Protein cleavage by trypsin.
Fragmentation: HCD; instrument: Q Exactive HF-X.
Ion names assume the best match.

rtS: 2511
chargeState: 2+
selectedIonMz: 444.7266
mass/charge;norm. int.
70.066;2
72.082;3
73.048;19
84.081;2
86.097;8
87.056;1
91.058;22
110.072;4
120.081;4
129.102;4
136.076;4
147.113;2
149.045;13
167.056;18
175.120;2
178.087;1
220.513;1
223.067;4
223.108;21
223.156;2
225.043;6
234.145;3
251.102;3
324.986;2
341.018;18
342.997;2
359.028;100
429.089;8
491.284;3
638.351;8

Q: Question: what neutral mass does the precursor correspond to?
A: That works out to 887.439 Da: (m/z − 1.00728) × 2.

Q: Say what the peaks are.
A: 147.113 is y1 +K; 234.145 is y2 +S; 491.284 is y5 +SGL; 638.351 is y6 +F; 251.102 is b2 +SY; 129.102 is y1-H2O; 223.108 is a2; 84.081 is imm. K-NH3; 86.097 is imm. L/I; 120.081 is imm. F; 136.076 is imm. Y

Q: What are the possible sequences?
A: SYFSGLSK [secure, 98%]

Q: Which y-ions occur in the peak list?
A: y1, y2, y5 and y6.

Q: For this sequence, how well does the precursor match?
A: The calculated m/z comes out at 444.7267, for an error of -0.3 ppm.